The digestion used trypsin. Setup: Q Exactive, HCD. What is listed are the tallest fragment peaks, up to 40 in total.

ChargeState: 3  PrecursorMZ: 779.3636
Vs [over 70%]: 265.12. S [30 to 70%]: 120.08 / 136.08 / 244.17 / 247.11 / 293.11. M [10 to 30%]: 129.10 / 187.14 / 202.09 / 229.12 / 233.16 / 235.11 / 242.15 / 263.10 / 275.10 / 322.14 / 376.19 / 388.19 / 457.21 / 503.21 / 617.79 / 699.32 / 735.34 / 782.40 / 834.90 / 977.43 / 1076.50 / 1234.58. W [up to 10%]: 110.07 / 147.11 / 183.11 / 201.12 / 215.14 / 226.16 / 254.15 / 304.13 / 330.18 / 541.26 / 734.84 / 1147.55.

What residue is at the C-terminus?
Lysine [K].

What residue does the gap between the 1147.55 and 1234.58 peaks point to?
The match is serine (S): gap 87.03, residue mass 87.03.

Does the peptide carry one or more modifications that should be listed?
Yep: carbamidomethylation on C17.

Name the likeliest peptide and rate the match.
EYLDFLSAYSAVNQGHC[Carbamidomethyl]HPK
Estimated confidence: secure
Lower-ranked matches: n/a

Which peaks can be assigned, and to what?
110.07 Imm-H | 120.08 Imm-F | 129.10 y1-H2O | 136.08 Imm-Y | 147.11 y1 | 183.11 internal LS-H2O | 201.12 internal LS | 226.16 y2-H2O | 229.12 internal LD | 235.11 internal AY | 244.17 y2 | 263.10 internal DF | 265.12 a2 | 275.10 b2-H2O | 293.11 b2 | 304.13 internal SAY-H2O | 322.14 internal SAY | 376.19 internal LDF | 388.19 b3-H2O | 503.21 b4-H2O | 541.26 y4 | 617.79 y11^2 | 699.32 y12^2 | 734.84 y13^2 | 735.34 y6 | 834.90 y15^2 | 977.43 y8 | 1076.50 y9 | 1147.55 y10 | 1234.58 y11

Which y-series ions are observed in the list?
y1, y2, y4, y6, y8, y9, y10, y11, y12, y13 and y15.